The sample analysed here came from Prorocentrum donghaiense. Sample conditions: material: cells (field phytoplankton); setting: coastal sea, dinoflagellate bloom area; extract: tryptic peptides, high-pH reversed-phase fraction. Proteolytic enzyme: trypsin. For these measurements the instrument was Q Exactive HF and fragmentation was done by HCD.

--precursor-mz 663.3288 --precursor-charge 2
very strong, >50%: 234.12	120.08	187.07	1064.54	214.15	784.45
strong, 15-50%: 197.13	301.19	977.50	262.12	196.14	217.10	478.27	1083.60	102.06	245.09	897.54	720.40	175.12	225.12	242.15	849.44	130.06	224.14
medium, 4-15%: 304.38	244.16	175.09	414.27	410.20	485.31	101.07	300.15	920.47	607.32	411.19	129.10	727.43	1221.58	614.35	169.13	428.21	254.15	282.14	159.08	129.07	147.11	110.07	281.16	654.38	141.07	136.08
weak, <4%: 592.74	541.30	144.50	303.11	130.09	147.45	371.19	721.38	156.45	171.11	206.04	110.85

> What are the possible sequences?
NFSGAELEGFVR
Match probability: 99%
Alternatives: none in contention

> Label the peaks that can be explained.
175.12 y1 | 478.27 y4 | 607.32 y5 | 720.40 y6 | 849.44 y7 | 920.47 y8 | 977.50 y9 | 1064.54 y10 | 262.12 b2 | 245.09 b2-NH3 | 234.12 a2 | 282.14 internal LEG-H2O | 300.15 internal LEG | 371.19 internal GAEL | 102.06 immonium E | 120.08 immonium F

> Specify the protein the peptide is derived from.
Vesicle-fusing ATPase (PCOR1329_LOCUS10397, A0ABN9QDN9, Prorocentrum cordatum), residues 278 to 289.

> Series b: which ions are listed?
b2.

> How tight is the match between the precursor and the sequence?
The theoretical m/z is 663.3279, which gives an error of +1.4 ppm.